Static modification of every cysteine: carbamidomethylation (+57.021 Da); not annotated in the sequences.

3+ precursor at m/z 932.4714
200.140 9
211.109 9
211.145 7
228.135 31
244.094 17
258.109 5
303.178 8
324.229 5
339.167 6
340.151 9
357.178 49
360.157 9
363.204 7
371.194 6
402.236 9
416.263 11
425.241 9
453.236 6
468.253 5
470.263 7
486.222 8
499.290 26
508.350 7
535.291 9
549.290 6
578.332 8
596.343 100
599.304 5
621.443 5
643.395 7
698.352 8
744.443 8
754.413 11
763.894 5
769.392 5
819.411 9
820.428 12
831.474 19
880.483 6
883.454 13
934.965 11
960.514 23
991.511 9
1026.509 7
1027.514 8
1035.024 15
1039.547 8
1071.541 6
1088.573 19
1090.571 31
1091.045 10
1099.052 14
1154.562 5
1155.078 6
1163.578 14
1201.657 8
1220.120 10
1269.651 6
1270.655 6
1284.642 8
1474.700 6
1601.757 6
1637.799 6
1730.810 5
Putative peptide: INELEQSINDLRAEMGVEGTPPPASK (firm)
Modified residues: none | Chemical formula: C118H195N33O43S | Calculated monoisotopic mass: 2794.3807 Da | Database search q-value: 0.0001 | Observed mass: 2794.392 Da | Residues the ladder does not order: I1-N2, N9-D10, R12-M15, G16-V17, G19-T20, P23-K26
Interpreted peaks:
| m/z | ion |
|---|---|
| 200.140 | a2 |
| 211.109 | b2-NH3 |
| 228.135 | b2 |
| 244.094 | int NE |
| 258.109 | int EQ |
| 339.167 | b3-H2O |
| 340.151 | b3-NH3 |
| 357.178 | b3 |
| 363.204 | int PPPA |
| 371.194 | int LEQ |
| 402.236 | y4 |
| 453.236 | b4-NH3 |
| 470.263 | b4 |
| 486.222 | int NELE |
| 499.290 | y5 |
| 578.332 | y6-H2O |
| 596.343 | y6 |
| 599.304 | b5 |
| 754.413 | y8 |
| 763.894 | y15++ |
| 820.428 | y16++ |
| 883.454 | y9 |
| 934.965 | y18++ |
| 991.511 | y19++ |
| 1026.509 | y20-NH3++ |
| 1035.024 | y20++ |
| 1039.547 | y11 |
| 1099.052 | y21++ |
| 1154.562 | y22-H2O++ |
| 1163.578 | y22++ |
| 1220.120 | y23++ |
| 1284.642 | y24++ |

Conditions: Sample details: organism: Arabidopsis thaliana; strain: Columbia; material: submerged culture medium; genotype: wild type; medium: B5 liquid medium with 1% sucrose; extract: Lys-C/trypsin digest. Peptides were produced with trypsin as the protease. How were the spectra acquired? On Q Exactive, using HCD.